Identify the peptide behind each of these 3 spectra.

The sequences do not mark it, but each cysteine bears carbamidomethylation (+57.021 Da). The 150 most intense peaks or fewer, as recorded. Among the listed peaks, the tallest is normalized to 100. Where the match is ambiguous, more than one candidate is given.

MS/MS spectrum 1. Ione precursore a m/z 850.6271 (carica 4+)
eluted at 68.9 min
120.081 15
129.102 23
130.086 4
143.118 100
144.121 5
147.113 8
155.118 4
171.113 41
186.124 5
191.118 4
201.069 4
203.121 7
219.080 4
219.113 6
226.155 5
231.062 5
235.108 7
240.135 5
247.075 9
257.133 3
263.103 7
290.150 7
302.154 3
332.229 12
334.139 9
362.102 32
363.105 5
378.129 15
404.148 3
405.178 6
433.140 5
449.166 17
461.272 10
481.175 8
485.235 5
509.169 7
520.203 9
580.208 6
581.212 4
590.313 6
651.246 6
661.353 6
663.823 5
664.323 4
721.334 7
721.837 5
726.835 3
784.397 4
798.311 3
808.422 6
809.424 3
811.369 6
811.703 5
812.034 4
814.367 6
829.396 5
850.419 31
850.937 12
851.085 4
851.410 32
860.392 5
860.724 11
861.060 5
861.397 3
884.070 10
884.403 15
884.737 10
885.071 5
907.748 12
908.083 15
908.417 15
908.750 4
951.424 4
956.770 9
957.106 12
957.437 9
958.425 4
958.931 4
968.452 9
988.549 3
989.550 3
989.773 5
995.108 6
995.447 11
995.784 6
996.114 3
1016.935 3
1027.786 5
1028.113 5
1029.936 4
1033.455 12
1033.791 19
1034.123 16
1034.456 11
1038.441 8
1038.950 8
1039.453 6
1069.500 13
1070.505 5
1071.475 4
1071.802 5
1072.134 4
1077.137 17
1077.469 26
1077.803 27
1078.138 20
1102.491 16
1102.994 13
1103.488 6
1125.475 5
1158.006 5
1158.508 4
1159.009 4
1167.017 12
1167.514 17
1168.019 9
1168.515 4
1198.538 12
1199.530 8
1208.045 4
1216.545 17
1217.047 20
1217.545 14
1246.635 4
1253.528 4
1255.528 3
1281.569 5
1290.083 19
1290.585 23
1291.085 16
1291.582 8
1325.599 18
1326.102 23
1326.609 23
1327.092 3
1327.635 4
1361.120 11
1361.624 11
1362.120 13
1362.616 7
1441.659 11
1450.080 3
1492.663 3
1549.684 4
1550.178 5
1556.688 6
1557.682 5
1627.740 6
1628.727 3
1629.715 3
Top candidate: AVMDDFAAFVEKCCKADDKETCFAEEGKK, very high, 99%
Monoisotopic mass: 3398.4927 Da
Explained intensity: 82%
Peak assignments: y1 (147.113), y3 (332.229), y4 (461.272), y5 (590.313), y6 (661.353), y7 (808.422), y8 (968.452), y9 (1069.500), y10 (1198.538), y11²⁺ (663.823), y12 (1441.659), y12²⁺ (721.334), y13 (1556.688), y14 (1627.740), y14²⁺ (814.367), y16²⁺ (958.425), y17²⁺ (1038.441), y18²⁺ (1102.491), y19²⁺ (1167.017), y21²⁺ (1290.083), y21³⁺ (860.392), y22²⁺ (1325.599), y22³⁺ (884.070), y23²⁺ (1361.120), y23³⁺ (907.748), y24³⁺ (956.770), y25³⁺ (995.108), y26²⁺ (1549.684), y26³⁺ (1033.455), y27³⁺ (1077.137), b2 (171.113), b3 (302.154), b21²⁺ (1216.545), y1-H2O (129.102), y1-NH3 (130.086), y8-NH3 (951.424), y17-NH3²⁺ (1029.936), y19-H2O²⁺ (1158.006), y20-NH3²⁺ (1208.045), y21-NH3²⁺ (1281.569), a2 (143.118), int GK (186.124), int FA-CO (191.118), int MD-CO (219.080), int FA (219.113), int DD (231.062), int DF-CO (235.108), int MD (247.075), int DF (263.103), int FAA (290.150), int DFA (334.139), int MDD (362.102), int DDF (378.129), int DFAA (405.178), int KCC (449.166), int MDDF (509.169), int CCKA (520.203), imm(F) (120.081), a2+i (144.121), int MDD+i (363.105), y11²⁺+i (664.323), y12²⁺+i (721.837), y7+i (809.424), y21³⁺+i (860.724), y21³⁺+2i (861.060), y21³⁺+3i (861.397), y22³⁺+i (884.403), y22³⁺+2i (884.737), y22³⁺+3i (885.071), y23³⁺+i (908.083), y23³⁺+2i (908.417), y23³⁺+3i (908.750), y24³⁺+i (957.106), y24³⁺+2i (957.437), y16²⁺+i (958.931), y25³⁺+i (995.447), y25³⁺+2i (995.784), y25³⁺+3i (996.114), y26³⁺+i (1033.791), y26³⁺+2i (1034.123), y26³⁺+3i (1034.456), y17²⁺+i (1038.950), y17²⁺+2i (1039.453), y9+i (1070.505), y27³⁺+i (1077.469), y27³⁺+2i (1077.803), y27³⁺+3i (1078.138), y18²⁺+i (1102.994), y18²⁺+2i (1103.488), y19-H2O²⁺+i (1158.508), y19-H2O²⁺+2i (1159.009), y19²⁺+i (1167.514), y19²⁺+2i (1168.019), y19²⁺+3i (1168.515), b21²⁺+i (1217.047), b21²⁺+2i (1217.545), y21²⁺+i (1290.585), y21²⁺+2i (1291.085), y21²⁺+3i (1291.582), y22²⁺+i (1326.102), y22²⁺+2i (1326.609), y23²⁺+i (1361.624), y23²⁺+2i (1362.120), y23²⁺+3i (1362.616), y26²⁺+i (1550.178), y13+i (1557.682)

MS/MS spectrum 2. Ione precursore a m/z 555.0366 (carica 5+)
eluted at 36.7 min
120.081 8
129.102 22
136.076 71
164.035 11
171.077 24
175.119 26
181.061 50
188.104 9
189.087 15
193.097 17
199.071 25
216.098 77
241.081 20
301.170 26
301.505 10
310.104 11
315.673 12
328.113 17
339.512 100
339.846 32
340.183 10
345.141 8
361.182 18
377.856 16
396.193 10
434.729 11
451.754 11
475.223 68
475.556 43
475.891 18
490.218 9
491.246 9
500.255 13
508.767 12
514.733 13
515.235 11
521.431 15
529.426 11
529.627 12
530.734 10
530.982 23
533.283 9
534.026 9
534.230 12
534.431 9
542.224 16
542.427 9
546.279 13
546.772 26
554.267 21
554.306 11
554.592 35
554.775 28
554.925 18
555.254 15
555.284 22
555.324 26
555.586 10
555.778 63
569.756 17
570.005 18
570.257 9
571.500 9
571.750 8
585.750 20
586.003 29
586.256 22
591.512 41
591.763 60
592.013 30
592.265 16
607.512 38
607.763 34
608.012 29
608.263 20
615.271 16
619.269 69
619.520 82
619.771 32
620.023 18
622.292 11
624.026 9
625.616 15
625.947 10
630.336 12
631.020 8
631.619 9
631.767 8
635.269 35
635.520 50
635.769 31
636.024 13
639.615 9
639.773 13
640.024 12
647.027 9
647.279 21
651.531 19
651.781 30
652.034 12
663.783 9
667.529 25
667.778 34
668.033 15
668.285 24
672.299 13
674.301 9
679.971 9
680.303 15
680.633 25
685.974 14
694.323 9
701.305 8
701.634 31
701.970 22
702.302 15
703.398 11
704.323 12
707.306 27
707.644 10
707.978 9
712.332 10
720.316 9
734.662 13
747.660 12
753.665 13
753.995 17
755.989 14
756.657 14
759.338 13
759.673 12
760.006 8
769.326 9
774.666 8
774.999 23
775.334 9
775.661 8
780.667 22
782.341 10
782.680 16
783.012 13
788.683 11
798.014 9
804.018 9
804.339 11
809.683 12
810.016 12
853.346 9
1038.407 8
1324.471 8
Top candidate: SQESGYYDRM[Oxidation]DYEDDRLRDGER, high, 90%
Monoisotopic mass: 2770.1525 Da
Explained intensity: 25%
Peak assignments: y1 (175.119), y3 (361.182), y7³⁺ (301.170), y8²⁺ (508.767), y8³⁺ (339.512), y9³⁺ (377.856), y11²⁺ (712.332), y11³⁺ (475.223), y16³⁺ (707.306), y18³⁺ (780.667), y19³⁺ (809.683), b2 (216.098), b3 (345.141), b19³⁺ (804.339), y8-NH3²⁺ (500.255), y10-NH3²⁺ (622.292), b2-NH3 (199.071), b3-NH3 (328.113), a2 (188.104), imm(Y) (136.076), y7³⁺+i (301.505), y8³⁺+i (339.846), y8³⁺+2i (340.183), y11³⁺+i (475.556), y11³⁺+2i (475.891), y16³⁺+i (707.644), y16³⁺+2i (707.978), y19³⁺+i (810.016)

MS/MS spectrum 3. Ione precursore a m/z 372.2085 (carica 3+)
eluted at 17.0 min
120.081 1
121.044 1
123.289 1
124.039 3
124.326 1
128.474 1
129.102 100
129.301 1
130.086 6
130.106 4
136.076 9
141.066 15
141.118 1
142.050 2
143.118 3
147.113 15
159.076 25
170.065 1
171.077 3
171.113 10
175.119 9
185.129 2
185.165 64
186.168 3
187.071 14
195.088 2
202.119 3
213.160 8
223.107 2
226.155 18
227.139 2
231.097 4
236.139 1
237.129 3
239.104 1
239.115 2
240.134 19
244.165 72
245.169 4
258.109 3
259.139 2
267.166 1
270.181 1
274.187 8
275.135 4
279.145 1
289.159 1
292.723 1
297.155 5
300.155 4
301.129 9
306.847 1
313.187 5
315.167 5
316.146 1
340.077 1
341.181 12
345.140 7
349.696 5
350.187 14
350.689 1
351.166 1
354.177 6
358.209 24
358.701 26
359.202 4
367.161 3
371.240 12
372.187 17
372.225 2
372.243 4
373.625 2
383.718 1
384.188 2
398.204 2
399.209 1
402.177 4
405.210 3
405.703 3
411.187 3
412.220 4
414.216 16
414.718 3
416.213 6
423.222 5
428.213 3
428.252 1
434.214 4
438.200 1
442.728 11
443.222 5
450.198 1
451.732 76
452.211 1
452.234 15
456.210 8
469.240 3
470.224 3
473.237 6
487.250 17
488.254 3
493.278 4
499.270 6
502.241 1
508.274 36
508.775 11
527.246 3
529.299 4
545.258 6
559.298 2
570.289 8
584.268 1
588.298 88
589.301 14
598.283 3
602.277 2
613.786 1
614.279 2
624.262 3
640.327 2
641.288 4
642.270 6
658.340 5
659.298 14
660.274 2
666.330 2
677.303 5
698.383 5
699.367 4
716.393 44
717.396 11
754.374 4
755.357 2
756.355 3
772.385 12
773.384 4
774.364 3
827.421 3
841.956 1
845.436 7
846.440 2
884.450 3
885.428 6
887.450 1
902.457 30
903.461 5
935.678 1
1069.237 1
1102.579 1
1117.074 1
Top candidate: VLGEKTENPK, very high, 99%
Monoisotopic mass: 1113.6030 Da
Explained intensity: 74%
Peak assignments: y1 (147.113), y2 (244.165), y3 (358.209), y4 (487.250), y5 (588.298), y6 (716.393), y6²⁺ (358.701), y7 (845.436), y7²⁺ (423.222), y8 (902.457), y8²⁺ (451.732), y9²⁺ (508.274), b2 (213.160), b3 (270.181), y1-H2O (129.102), y1-NH3 (130.086), y2-H2O (226.155), y2-NH3 (227.139), y3-NH3 (341.181), y4-H2O (469.240), y4-NH3 (470.224), y5-H2O (570.289), y6-H2O (698.383), y6-NH3 (699.367), y6-H2O²⁺ (349.696), y6-NH3²⁺ (350.187), y7-H2O (827.421), y7-H2O²⁺ (414.216), y8-H2O (884.450), y8-NH3 (885.428), y8-H2O²⁺ (442.728), y8-NH3²⁺ (443.222), y9-H2O²⁺ (499.270), a2 (185.165), int LG-CO (143.118), int GE-CO (159.076), int LG (171.113), int GE (187.071), int TE (231.097), int GEK-H2O (297.155), int LGE (300.155), int GEK (315.167), int TEN (345.140), int GEKT (416.213), int LGEK (428.252), int KTEN (473.237), y1-H2O+i (130.106), a2+i (186.168), y2+i (245.169), y6-NH3²⁺+i (350.689), y6²⁺+i (359.202), y7-H2O²⁺+i (414.718), y8²⁺+i (452.234), y4+i (488.254), y9²⁺+i (508.775), y5+i (589.301), y6+i (717.396), y7+i (846.440), y8+i (903.461)

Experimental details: organism=Homo sapiens. A draft map of the human proteome built by deep proteomic profiling of 30 histologically normal human samples: 17 adult tissues, 7 fetal tissues and 6 purified primary blood cell types. Each sample was fractionated at protein level (SDS-PAGE gel) or peptide level (basic reversed-phase), and each fraction was analysed by high-resolution LC-MS/MS on two Orbitrap instruments. Digestion of the proteins employed trypsin. Ion dissociation was performed by HCD.